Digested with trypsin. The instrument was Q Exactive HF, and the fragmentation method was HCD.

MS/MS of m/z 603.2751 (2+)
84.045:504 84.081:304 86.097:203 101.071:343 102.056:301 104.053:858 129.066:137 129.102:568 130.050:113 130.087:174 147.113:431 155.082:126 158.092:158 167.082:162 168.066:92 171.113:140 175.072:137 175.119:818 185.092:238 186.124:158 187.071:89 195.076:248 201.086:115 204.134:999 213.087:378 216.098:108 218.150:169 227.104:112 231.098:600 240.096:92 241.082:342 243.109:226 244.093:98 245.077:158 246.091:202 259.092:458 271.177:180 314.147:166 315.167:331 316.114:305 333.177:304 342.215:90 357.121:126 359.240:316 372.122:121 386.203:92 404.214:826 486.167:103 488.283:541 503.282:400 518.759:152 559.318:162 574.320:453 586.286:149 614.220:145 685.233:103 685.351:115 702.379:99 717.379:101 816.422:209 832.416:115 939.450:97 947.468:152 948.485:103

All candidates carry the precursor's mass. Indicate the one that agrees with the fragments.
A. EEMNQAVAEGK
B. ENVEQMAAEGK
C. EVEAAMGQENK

Best fit: A

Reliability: firm, 99%
Peak identities:
mz,ion
147.113,y1
204.134,y2
333.177,y3
404.214,y4
503.282,y5
574.320,y6
702.379,y7
816.422,y8
947.468,y9
259.092,b2
129.102,y1-H2O
130.087,y1-NH3
186.124,y2-H2O
315.167,y3-H2O
386.203,y4-H2O
685.351,y7-NH3
241.082,b2-H2O
372.122,b3-H2O
486.167,b4-H2O
614.220,b5-H2O
102.056,a1
231.098,a2
171.113,internal-AV
187.071,internal-EG
201.086,internal-AE
243.109,internal-NQ
246.091,internal-MN
314.147,internal-NQA
84.045,imm. E-H2O
84.081,imm. K-NH3
101.071,imm. Q
104.053,imm. M